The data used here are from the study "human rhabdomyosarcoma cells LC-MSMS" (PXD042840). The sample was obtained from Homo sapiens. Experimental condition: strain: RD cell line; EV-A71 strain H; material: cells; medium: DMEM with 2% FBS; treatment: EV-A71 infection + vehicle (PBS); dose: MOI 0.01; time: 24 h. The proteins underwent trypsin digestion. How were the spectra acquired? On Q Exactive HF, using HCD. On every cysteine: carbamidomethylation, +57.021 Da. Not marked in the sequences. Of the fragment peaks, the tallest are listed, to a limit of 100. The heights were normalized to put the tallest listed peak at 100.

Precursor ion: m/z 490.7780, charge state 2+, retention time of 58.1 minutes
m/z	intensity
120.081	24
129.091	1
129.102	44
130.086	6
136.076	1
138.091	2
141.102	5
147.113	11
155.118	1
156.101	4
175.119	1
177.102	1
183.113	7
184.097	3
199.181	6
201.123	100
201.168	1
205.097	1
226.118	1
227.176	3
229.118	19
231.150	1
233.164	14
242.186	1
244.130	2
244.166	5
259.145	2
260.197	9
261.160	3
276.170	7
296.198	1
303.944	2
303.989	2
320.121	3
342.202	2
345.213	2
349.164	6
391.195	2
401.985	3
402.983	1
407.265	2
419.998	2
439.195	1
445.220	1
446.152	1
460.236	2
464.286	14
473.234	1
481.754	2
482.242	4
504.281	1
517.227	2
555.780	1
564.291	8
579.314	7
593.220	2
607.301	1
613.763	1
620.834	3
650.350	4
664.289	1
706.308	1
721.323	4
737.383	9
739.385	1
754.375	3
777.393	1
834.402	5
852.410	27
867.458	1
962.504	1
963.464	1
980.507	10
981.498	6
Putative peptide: ILFFN[+0.9840]TPK [95%]
PTMs: deamidation on N5
Molecular formula: C49H73N9O12
Calculated monoisotopic mass: 979.5379 Da
Precursor mass error: +3.6 ppm
Intensity explained: 26%
Bonds covered: 7 of 7
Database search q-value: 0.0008
Protein match: 26S proteasome non-ATPase regulatory subunit 8 (PSMD8, P48556)
Position in protein: 290-297
Taxon: Homo sapiens
Order not fixed by the main ion series: none
Peak identities:
m/z 120.081: immonium F
m/z 129.102: y1-H2O
m/z 130.086: y1-NH3
m/z 147.113: y1
m/z 199.181: a2
m/z 227.176: b2
m/z 244.166: y2
m/z 345.213: y3
m/z 460.236: y4
m/z 607.301: y5
m/z 737.383: b6
m/z 754.375: y6
m/z 867.458: y7